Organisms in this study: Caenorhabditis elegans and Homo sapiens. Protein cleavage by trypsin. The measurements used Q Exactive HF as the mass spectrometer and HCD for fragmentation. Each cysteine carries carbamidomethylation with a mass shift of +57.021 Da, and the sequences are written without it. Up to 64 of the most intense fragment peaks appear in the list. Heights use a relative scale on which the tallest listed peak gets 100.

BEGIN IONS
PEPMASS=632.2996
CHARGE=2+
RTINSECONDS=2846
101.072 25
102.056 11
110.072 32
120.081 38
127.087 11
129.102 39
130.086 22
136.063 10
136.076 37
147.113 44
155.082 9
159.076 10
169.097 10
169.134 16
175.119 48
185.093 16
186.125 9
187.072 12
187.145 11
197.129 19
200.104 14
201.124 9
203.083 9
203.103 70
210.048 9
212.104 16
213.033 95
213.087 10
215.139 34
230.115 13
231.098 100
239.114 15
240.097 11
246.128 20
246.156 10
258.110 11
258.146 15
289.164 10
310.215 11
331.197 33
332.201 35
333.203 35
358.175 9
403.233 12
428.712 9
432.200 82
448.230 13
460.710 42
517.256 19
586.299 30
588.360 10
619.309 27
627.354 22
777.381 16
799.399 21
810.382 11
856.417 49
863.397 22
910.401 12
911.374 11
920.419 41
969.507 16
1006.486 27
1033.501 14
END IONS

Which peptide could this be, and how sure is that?
1) TELGPM(ox)SEVER, probability 0.99

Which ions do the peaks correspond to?
102.056 (Imm-E), 175.119 (y1), 203.103 (a2), 213.087 (b2-H2O), 231.098 (b2), 403.233 (y3), 428.712 (y8-CH4SO 2+), 432.200 (y7 2+), 460.710 (y8 2+), 517.256 (y9 2+), 619.309 (y5), 799.399 (y7-CH4SO), 856.417 (y8-CH4SO), 863.397 (y7), 920.419 (y8), 969.507 (y9-CH4SO), 1033.501 (y9)